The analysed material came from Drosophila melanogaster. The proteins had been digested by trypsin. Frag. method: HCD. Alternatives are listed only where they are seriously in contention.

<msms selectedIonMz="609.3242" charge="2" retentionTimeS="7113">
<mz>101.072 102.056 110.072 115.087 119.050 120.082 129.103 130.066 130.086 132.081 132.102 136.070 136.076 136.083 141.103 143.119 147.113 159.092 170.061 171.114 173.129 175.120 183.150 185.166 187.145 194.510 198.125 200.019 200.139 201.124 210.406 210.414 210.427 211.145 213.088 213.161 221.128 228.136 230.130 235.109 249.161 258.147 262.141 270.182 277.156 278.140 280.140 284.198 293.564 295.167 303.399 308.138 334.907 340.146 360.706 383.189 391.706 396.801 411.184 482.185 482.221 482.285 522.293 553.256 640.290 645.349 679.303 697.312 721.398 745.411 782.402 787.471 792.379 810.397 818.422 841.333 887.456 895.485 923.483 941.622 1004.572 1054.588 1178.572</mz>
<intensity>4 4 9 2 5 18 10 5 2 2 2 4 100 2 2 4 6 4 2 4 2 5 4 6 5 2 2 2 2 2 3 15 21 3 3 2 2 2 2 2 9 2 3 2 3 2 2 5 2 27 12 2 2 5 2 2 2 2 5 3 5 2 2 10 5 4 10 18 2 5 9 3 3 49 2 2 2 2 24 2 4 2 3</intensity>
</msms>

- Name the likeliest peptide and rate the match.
  MAHAAASGLLYL
Confidence: 0.99
Other possibilities: none close

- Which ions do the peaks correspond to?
  110.072 imm H
132.102 y1+
136.076 imm Y
143.119 int(GL-CO)
171.114 int(GL)
258.147 int(SGL)
277.156 y2-H2O+
280.140 int(AHA)
284.198 int(GLL)
295.167 y2+
340.146 b3+
383.189 a4+
411.184 b4+
482.221 b5+
553.256 b6+
640.290 b7+
679.303 b8-H2O+
697.312 b8+
782.402 a9+
792.379 b9-H2O+
810.397 b9+
895.485 a10+
923.483 b10+